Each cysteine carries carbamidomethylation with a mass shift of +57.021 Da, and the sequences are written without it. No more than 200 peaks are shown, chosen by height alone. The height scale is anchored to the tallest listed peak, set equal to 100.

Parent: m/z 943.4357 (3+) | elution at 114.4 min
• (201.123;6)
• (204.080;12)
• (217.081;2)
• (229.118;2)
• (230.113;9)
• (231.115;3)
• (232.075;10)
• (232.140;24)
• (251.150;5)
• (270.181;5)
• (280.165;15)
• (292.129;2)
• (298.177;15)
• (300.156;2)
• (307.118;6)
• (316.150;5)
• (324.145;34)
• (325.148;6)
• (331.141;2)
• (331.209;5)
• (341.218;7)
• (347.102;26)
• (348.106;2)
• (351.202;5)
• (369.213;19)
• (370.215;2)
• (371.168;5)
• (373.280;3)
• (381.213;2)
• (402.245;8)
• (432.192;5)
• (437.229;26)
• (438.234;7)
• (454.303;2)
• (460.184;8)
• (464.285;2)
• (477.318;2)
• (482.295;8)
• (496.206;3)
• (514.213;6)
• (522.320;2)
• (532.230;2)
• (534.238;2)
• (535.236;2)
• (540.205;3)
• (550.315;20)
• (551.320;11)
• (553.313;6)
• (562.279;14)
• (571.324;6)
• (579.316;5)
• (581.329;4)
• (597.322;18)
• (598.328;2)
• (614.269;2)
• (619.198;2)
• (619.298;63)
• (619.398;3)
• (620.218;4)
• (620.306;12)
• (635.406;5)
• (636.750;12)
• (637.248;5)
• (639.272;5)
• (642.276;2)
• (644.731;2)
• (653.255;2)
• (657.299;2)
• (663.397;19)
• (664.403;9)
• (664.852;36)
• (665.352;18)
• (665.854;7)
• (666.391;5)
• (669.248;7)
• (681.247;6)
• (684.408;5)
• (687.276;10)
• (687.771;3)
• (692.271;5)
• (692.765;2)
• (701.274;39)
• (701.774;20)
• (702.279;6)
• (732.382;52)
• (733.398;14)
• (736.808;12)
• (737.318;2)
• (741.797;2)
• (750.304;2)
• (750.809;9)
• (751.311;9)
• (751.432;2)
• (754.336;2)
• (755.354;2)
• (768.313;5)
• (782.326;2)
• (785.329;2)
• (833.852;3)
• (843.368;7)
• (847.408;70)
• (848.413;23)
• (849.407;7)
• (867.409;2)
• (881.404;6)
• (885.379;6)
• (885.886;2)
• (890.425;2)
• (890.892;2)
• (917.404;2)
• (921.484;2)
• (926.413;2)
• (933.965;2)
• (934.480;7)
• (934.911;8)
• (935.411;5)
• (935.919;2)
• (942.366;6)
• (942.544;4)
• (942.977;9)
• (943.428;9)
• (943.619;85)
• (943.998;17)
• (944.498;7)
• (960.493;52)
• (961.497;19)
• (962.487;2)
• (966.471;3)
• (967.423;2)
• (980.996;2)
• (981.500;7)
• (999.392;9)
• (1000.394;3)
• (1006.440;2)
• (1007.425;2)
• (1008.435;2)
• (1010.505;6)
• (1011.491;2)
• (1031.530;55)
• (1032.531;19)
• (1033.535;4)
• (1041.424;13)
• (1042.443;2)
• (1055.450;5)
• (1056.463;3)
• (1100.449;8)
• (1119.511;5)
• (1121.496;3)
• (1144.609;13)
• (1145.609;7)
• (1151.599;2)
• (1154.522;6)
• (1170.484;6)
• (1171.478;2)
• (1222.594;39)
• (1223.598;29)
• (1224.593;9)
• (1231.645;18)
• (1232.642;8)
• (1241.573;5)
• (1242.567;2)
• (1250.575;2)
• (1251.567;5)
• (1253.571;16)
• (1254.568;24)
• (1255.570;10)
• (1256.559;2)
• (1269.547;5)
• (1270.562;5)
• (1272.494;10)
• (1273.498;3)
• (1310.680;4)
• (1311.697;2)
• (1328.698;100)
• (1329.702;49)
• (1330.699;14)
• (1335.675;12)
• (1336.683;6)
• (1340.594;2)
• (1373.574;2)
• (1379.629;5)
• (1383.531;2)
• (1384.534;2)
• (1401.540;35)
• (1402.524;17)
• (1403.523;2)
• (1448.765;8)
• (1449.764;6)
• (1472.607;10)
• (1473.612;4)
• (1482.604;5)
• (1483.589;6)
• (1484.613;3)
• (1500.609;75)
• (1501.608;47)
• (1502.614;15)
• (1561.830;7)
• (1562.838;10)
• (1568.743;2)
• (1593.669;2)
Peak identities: 1328.70 y13, 1500.61 b13, 847.41 y8, 619.30 y6, 1031.53 y10, 960.49 y9, 732.38 y7, 1329.70 y13 13C, 1501.61 b13 13C, 701.27 b12(2+), 664.85 y13(2+), 1401.54 b12, 347.10 b3, 232.14 y2, 848.41 y8 13C, 701.77 b12(2+) 13C, 369.21 internal-PSLA, 1032.53 y10 13C, 961.50 y9 13C, 1231.65 y12, 597.32 internal-PSLALD, 665.35 y13(2+) 13C, 298.18 internal-PSL, 1502.61 b13 13C2, 280.17 internal-PSL-H2O, 562.28 y5, 1330.70 y13 13C2, 1144.61 y11, 636.75 b11(2+), 620.31 y6 13C, 204.08 a2, 1472.61 a13, 232.08 b2, 1272.49 b11, 750.81 b13(2+), 751.31 b13(2+) 13C, 934.91 b17(2+), 1100.45 b9, 460.18 b4, 402.25 y4, 482.30 internal-PSLAL, 1232.64 y12 13C, 665.85 y13(2+) 13C2, 1145.61 y11 13C, 702.28 b12(2+) 13C2, 201.12 internal-SL, 935.41 b17(2+) 13C, 692.27 b12-H2O(2+), 1482.60 b13-H2O, 637.25 b11(2+) 13C, 331.21 y3, 432.19 a4, 1473.61 a13 13C, 1310.68 y13-H2O, 620.22 b5, 1033.54 y10 13C2, 1273.50 b11 13C, 833.85 b15-H2O(2+), 741.80 b13-H2O(2+), 348.11 b3 13C, 1383.53 b12-H2O, 598.33 internal-PSLALD 13C, 935.92 b17(2+) 13C2, 300.16 internal-ADL, 370.22 internal-PSLA 13C, 1384.53 b12-H2O 13C, 229.12 internal-DL, 331.14 internal-IGC
Possible identities:
1. CADLCIEHTGDEVPSLALDIGCAVGR (near certain, 99%)
Modifications: only the fixed ones | Calculated monoisotopic mass: 2827.2939 Da | Cleavages seen: 19 of 25 | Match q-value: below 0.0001 | Protein's organism: Nematostella vectensis | Observed mass: 2827.285 Da | Stretches of unproven order: C1-A2, I6-T9, G10-D11, G25-R26

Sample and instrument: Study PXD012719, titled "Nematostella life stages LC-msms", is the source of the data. Species: Nematostella vectensis. The protease used was trypsin. Which instrument and fragmentation? Q Exactive and HCD.